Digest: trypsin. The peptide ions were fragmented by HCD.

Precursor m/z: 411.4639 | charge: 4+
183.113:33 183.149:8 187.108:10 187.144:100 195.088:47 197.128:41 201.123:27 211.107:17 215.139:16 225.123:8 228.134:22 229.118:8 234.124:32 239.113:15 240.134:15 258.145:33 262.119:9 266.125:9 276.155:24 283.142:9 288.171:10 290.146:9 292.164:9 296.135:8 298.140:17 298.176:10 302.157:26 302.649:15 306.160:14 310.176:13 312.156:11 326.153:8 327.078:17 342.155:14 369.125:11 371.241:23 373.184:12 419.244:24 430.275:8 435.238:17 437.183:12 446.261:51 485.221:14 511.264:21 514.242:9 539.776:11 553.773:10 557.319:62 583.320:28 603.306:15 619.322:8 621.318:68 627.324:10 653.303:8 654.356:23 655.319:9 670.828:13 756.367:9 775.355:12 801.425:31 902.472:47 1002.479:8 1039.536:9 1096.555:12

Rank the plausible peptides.
1. ATLNFGHTFAHGLEK (secure)

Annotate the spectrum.
258.145 -> y2-H2O | 266.125 -> internal AHG | 276.155 -> y2 | 292.164 -> y5++ | 296.135 -> internal GHT | 342.155 -> internal FGH | 446.261 -> y4 | 511.264 -> y9-H2O++ | 539.776 -> y10-H2O++ | 583.320 -> y5 | 654.356 -> y6 | 670.828 -> y12-NH3++ | 801.425 -> y7 | 902.472 -> y8 | 1039.536 -> y9 | 1096.555 -> y10

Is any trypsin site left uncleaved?
Zero missed sites.

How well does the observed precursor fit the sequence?
The theoretical value, m/z 411.4639, yields a relative error of +0.1 ppm.

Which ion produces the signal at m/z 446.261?
Peak at m/z 446.261, assigned y4: the last 4 residues (GLEK), charge 1+.